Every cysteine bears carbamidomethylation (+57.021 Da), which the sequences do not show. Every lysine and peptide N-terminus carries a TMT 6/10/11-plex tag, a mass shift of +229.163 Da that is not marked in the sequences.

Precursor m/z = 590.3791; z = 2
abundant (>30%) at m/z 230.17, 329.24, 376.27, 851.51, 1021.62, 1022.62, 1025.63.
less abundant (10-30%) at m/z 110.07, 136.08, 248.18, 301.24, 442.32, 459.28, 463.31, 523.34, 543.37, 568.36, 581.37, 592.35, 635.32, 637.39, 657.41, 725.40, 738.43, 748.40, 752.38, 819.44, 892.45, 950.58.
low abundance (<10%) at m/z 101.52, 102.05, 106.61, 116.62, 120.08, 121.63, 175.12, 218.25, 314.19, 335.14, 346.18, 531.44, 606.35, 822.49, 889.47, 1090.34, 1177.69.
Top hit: VLGFGTK
ID confidence: moderate
Fragment assignments: 120.08 is Imm-F; 230.17 is whole tag; 301.24 is a1; 329.24 is b1; 376.27 is y1; 442.32 is b2; 581.37 is precursor-18^2; 738.43 is y5; 851.51 is y6

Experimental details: The sample was prepared from Felis catus. Experimental condition: material: kidney cortex. Proteolysis was carried out with trypsin. Run on Orbitrap Fusion Lumos.